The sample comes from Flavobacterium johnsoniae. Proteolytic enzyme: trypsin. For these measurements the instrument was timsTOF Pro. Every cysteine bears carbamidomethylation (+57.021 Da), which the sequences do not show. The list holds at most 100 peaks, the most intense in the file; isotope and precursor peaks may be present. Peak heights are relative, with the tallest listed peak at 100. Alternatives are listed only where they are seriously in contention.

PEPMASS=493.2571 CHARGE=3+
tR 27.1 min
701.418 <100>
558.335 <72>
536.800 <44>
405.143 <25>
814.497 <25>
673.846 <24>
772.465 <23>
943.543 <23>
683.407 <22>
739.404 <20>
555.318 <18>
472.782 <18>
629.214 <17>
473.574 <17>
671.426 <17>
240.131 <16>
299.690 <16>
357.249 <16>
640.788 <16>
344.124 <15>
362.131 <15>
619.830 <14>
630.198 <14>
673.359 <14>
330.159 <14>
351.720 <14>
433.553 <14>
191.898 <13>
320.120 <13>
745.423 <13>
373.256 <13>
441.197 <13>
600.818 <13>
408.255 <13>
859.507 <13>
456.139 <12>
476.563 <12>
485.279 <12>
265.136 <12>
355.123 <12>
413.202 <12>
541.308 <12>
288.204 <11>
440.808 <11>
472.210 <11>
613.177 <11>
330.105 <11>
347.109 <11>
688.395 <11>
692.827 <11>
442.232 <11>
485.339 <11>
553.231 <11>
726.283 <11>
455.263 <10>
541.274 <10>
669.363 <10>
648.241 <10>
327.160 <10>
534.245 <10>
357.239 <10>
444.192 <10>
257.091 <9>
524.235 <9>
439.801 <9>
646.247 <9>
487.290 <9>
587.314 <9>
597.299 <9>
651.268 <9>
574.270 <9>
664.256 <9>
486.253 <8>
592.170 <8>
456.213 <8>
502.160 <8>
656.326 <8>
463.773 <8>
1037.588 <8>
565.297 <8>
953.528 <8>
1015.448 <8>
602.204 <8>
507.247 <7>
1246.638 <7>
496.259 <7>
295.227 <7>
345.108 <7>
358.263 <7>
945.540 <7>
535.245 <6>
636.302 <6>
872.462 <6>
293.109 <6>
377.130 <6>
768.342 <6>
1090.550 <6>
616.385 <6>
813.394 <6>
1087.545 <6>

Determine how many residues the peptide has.
12 residues.

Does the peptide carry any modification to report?
Nope.

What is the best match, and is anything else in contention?
NQYEEISEKPLK (confident, 99%)

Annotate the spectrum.
357.249 y3; 442.232 internal SEKP; 485.339 y4; 536.800 y9++; 646.247 b5-H2O; 664.256 b5; 673.846 y11-NH3++; 683.407 y6-H2O; 701.418 y6; 814.497 y7; 943.543 y8

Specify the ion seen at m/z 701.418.
m/z 701.418: y6, the last 6 residues (SEKPLK), charge 1+.